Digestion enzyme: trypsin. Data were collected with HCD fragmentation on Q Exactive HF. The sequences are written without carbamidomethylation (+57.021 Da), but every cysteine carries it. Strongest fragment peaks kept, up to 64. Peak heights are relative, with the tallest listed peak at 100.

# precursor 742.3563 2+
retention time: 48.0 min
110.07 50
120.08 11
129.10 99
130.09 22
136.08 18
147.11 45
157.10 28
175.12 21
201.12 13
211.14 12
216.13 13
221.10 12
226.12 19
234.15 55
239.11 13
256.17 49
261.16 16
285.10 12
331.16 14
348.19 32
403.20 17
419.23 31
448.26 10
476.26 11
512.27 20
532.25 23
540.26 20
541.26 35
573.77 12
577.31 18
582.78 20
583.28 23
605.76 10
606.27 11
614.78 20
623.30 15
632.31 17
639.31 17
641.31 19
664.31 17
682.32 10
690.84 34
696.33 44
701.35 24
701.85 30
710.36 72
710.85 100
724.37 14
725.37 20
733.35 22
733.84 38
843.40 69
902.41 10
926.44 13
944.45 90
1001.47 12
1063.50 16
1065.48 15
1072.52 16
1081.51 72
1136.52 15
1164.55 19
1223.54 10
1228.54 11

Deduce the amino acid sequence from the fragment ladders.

A neutral mass of 1482.698 Da follows from the precursor at m/z 742.3563 with charge 2+.

y ladder (C-terminus first), start = water + proton (19.018):
y1 147.11: +128.09 = K
y2 234.15: +87.04 = S
y3 348.19: +114.04 = N
y4 419.23: +71.04 = A
y6 639.31: +220.08 = a gap that may be G + Y (this step gives no order)
y7 696.33: +57.02 = G
y8 843.40: +147.07 = F
y9 944.45: +101.05 = T
y10 1081.51: +137.06 = H
y11 1228.54: +147.03 = M(+15.99)
Remainder from the last y ion to MH+: 255.17 = a gap that may be R + V (this step gives no order)

Reading the b ions from the N-terminus, with a proton (1.007) as the start:
b 157.10: +156.09 = a gap that may be R, or G + V (this step gives no order)
b 256.17: +99.07 = V
b 403.20: +147.03 = M(+15.99)
b 540.26: +137.06 = H
b 641.31: +101.05 = T
b 902.41: +261.10 = a gap that may be F + N (this step gives no order)
b 1065.48: +163.07 = Y
b 1136.52: +71.04 = A
Beyond the last b ion, up to the whole peptide (MH+, less water): 329.17 = a gap (residues unknown)

Joining the ladders at b 902.41 and y 639.31: 57.01 = G

Reading, N- to C-terminus: [156.09 Da]VM[Oxidation]HTFGGYANSK (unresolved stretches are given as masses).

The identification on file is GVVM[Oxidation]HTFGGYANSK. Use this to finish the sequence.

156.09: GV, 156.090 by calculation
The whole peptide comes to 1482.693 Da, against 1482.698 measured.

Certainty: 99%
Fragment matches: 147.11 (y1); 234.15 (y2); 348.19 (y3); 419.23 (y4); 639.31 (y6); 696.33 (y7); 843.40 (y8); 944.45 (y9); 1081.51 (y10); 541.26 (y10++); 1228.54 (y11); 614.78 (y11++); 664.31 (y12++); 157.10 (b2); 256.17 (b3); 403.20 (b4); 540.26 (b5); 641.31 (b6); 902.41 (b9); 1065.48 (b10); 1136.52 (b11); 130.09 (y1-NH3); 216.13 (y2-H2O); 331.16 (y3-NH3); 926.44 (y9-H2O); 1063.50 (y10-H2O); 532.25 (y10-H2O++); 1164.55 (y11-CH4SO); 582.78 (y11-CH4SO++); 605.76 (y11-H2O++); 606.27 (y11-NH3++); 632.31 (y12-CH4SO++); 476.26 (b5-CH4SO); 577.31 (b6-CH4SO); 623.30 (b6-H2O); 1072.52 (b11-CH4SO); 129.10 (a2); 512.27 (a5); 710.36 (precursor-CH4SO++); 733.35 (precursor-H2O++); 733.84 (precursor-NH3++); 221.10 (internal-HT-H2O); 239.11 (internal-HT); 285.10 (internal-M[Oxidation]H); 110.07 (immonium H); 120.08 (immonium F); 136.08 (immonium Y); 583.28 (y11-CH4SO++ isotope); 710.85 (precursor-CH4SO++ isotope)